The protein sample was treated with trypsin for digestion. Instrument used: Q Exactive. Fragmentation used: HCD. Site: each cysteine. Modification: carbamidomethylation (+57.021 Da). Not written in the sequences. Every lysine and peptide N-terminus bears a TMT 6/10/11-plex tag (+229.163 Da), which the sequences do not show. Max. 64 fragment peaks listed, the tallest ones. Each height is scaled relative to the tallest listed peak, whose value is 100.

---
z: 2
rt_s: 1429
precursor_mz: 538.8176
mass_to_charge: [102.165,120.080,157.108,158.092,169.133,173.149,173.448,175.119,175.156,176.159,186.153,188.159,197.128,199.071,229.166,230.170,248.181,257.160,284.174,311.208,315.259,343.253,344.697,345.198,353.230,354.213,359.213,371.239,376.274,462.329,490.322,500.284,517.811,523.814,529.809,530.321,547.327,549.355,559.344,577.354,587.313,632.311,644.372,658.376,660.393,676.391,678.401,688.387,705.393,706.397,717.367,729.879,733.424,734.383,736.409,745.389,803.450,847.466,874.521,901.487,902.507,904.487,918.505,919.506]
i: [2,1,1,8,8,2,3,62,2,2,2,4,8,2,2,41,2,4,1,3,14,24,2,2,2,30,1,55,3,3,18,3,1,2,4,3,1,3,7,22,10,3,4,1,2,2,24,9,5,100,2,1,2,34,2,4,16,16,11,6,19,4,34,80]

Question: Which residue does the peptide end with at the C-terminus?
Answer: R, that is, arginine.

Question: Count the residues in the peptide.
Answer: The peptide is 7 residues long.

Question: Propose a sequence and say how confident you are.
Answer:
#1 LFSEPVR | 99%

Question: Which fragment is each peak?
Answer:
120.080,F immonium
157.108,y1-18
158.092,y1-17
169.133,int(PV-28)
175.119,y1
197.128,int(PV)
230.170,tag ion
257.160,y2-17
315.259,a1
343.253,b1
353.230,y3-18
354.213,y3-17
371.239,y3
462.329,a2
490.322,b2
500.284,y4
529.809,p-18^2+
549.355,a3
559.344,b3-18
577.354,b3
587.313,y5
678.401,a4
688.387,b4-18
706.397,b4
734.383,y6
803.450,b5

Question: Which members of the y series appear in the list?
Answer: y1, y3, y4, y5 and y6.

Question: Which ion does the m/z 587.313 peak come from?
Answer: You are looking at y5 at m/z 587.313, which corresponds to the last 5 residues (SEPVR), charge 1+.

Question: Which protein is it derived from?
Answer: Presequence protease 1, chloroplastic/mitochondrial (PREP1, Q9LJL3), residues 360 to 366 (not unique: other genes encoding it, 3).

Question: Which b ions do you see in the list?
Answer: b1, b2, b3, b4 and b5.